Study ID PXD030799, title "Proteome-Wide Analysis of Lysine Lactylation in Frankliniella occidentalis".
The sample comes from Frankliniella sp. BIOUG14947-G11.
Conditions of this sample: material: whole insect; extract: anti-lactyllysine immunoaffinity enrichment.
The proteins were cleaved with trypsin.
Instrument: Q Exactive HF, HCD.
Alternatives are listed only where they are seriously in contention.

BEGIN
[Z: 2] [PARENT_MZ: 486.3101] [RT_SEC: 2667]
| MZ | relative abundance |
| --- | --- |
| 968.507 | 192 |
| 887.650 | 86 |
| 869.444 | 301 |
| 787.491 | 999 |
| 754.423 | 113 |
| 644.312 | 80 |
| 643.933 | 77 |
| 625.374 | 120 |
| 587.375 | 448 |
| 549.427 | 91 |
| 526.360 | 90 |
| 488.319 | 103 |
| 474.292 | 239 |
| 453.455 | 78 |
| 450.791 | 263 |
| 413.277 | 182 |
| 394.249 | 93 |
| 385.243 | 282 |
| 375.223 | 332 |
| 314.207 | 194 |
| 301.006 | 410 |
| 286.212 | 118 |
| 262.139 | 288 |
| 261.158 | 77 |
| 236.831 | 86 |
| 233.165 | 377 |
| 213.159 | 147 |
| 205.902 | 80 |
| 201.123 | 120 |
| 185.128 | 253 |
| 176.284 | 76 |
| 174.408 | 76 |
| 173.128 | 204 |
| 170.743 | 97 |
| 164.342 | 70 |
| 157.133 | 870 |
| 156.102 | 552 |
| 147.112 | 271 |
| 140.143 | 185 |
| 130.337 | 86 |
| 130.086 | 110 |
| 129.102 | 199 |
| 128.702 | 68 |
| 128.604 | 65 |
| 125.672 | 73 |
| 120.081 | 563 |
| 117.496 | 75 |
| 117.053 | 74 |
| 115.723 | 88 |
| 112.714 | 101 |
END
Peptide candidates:
- ALK[+72.0211]LVLDK | probable, 90%
Modifications: lactylation on K3 | Error: -0.7 ppm | Matched intensity: 53% | Source protein: Proliferation-associated protein 2G4 (LOC113205647, A0A6J1SET5) | Protein positions: 30-37 | Residues the ladder does not order: none
Fragment annotation:
147.112	y(1)+
262.139	y(2)+
375.223	y(3)+
474.292	y(4)+
587.375	y(5)+
787.491	y(6)+
394.249	y(6)++
450.791	y(7)++
185.128	b(2)+
385.243	b(3)+
129.102	y(1)-H2O+
130.086	y(1)-NH3+
157.133	a(2)+
213.159	int LV
286.212	int LK[+72.0211]-CO
314.207	int LK[+72.0211]
413.277	int K[+72.0211]LV
526.360	int LK[+72.0211]LV